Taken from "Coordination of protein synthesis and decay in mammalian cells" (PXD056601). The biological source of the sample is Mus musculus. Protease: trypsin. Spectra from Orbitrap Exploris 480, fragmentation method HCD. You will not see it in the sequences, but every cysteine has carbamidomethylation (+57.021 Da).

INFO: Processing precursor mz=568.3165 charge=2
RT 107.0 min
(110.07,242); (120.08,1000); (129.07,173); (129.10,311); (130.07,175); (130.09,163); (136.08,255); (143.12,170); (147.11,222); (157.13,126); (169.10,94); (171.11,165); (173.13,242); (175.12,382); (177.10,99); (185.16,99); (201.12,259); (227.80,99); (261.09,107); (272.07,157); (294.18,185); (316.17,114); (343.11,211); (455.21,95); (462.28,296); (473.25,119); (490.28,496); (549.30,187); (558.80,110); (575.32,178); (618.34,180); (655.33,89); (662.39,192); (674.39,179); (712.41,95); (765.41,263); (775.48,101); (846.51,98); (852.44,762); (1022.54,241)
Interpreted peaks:
ion	m/z
imm. F	120.08
a2	143.12
internal-PA	169.10
b2	171.11
internal-IS-CO	173.13
y1	175.12
internal-IS	201.12
internal-PAF	316.17
y4-NH3	473.25
y4	490.28
y5	618.34
y6	765.41
y7	852.44
y9	1022.54
Match: LGISFQPAFR
Estimated probability: 0.99
Other contenders: none found
Elemental formula: C54H82N14O13
Precursor error: -0.1 ppm
Intensity explained: 51%
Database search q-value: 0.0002
From protein: Kinetochore-associated protein 1 (Kntc1, Q8C3Y4)
Measured neutral mass: 1134.618 Da